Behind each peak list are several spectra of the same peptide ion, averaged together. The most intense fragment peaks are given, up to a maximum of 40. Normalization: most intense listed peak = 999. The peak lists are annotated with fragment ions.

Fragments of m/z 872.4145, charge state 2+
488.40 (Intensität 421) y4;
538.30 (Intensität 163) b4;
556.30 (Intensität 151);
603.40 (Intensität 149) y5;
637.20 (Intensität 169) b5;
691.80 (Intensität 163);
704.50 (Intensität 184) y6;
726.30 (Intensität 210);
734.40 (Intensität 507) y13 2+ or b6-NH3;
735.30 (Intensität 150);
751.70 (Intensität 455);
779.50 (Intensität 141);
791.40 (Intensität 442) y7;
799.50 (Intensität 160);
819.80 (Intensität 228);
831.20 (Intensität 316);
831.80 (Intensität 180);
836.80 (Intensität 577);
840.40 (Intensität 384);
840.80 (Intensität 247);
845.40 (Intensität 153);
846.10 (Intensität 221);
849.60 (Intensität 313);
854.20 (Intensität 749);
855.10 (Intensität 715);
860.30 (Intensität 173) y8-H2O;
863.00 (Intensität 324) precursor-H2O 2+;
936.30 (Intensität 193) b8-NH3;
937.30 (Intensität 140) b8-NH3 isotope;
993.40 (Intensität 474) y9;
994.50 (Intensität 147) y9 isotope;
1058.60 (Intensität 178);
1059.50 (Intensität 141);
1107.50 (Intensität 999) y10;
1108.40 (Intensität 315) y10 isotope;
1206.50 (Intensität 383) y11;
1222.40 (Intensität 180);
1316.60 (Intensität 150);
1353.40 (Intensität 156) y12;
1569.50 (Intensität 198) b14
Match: LYNM[+15.9949]VNDSSTDSLIR
ID confidence: near certain, 99%
Molecular formula: C72H118N20O28S | Theoretical neutral mass: 1742.8145 Da | Explained intensity: 47% | Source protein: Heat shock factor protein (hsf1, Q02953) | Location: 57-71 | Species: Schizosaccharomyces pombe | Order not shown by the fragments: L1-N3, D7-S8, S12-I14

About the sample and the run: Taxonomy: Schizosaccharomyces pombe. Method used for fragmentation: CID. Low-resolution MS/MS; allow 0.5 m/z on fragment masses.